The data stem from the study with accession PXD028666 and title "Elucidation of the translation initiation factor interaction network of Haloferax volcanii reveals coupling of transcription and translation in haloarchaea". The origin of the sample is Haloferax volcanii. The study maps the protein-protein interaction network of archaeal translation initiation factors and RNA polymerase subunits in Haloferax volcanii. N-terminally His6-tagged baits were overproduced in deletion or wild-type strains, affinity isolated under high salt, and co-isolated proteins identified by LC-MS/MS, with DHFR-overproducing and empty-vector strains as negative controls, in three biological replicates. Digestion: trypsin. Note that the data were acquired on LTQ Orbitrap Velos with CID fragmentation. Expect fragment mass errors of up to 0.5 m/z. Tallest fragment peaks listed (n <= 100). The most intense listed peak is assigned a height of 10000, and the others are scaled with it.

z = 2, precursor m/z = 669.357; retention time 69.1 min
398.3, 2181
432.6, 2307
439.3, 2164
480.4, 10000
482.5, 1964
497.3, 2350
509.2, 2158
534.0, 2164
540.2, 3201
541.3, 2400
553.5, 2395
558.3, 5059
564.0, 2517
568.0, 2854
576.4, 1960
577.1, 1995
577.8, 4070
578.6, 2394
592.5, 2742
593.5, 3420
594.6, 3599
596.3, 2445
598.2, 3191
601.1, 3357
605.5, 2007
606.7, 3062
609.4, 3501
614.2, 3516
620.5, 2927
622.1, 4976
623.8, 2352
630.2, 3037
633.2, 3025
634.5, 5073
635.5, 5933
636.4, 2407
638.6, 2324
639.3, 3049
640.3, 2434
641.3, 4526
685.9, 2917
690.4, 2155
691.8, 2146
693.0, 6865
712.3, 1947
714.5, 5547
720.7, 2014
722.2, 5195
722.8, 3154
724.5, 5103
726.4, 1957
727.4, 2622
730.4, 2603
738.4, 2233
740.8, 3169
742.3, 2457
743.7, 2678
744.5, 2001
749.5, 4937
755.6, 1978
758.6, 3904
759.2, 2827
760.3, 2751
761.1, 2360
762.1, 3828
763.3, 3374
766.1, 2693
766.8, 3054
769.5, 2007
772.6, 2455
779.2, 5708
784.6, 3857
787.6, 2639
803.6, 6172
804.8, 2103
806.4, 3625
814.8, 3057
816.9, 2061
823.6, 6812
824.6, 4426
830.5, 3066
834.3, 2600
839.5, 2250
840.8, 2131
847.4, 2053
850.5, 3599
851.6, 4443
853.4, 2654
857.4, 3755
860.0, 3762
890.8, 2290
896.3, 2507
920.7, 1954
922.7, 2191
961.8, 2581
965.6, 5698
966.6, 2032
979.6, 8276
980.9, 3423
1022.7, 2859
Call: SATVGVVDGIYTR
Assignment confidence: fairly high
Chemical formula: C58H96N16O20
Calculated mass: 1336.6987 Da
Share of listed intensity explained: 11%
Bonds covered: 6 of 12
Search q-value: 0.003
From protein: DNA mismatch repair protein MutS (mutS, A0A8T5CHU7)
Annotation: {"439.3": "y_3", "609.4": "y_5", "724.5": "y_6", "823.6": "y_7", "922.7": "y_8", "979.6": "y_9", "398.3": "b_5-18", "497.3": "b_6-18", "824.6": "y_7 iso1"}